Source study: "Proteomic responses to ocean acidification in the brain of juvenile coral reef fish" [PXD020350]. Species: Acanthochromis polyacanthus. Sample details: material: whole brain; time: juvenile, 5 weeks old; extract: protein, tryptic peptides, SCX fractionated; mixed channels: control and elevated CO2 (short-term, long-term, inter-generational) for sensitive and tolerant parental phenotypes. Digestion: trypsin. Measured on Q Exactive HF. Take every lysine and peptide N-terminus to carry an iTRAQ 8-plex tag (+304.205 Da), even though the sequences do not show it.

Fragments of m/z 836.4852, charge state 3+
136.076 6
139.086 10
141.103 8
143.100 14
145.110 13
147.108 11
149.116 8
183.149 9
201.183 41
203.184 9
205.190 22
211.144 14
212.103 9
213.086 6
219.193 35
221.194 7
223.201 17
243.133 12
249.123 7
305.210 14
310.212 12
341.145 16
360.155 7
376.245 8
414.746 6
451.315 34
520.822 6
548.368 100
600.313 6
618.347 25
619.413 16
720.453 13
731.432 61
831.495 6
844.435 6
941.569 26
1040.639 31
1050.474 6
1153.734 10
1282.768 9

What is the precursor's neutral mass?
Take the m/z, subtract 1.00728, multiply what remains by 3, and you get 2506.434 Da.

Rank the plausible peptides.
{"ANQLPLVIEFTEQTAPK": "99%"}

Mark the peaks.
183.15 -> internal-LP-CO, 211.14 -> internal-LP, 243.13 -> internal-IE, 249.12 -> internal-FT, 305.21 -> tag ion, 310.21 -> y3++, 376.25 -> b1+, 451.32 -> y1+, 548.37 -> y2+, 618.35 -> b3+, 619.41 -> y3+, 720.45 -> y4+, 731.43 -> b4+, 831.50 -> y5-NH3+, 941.57 -> b6+, 1040.64 -> b7+, 1153.73 -> b8+, 1282.77 -> b9+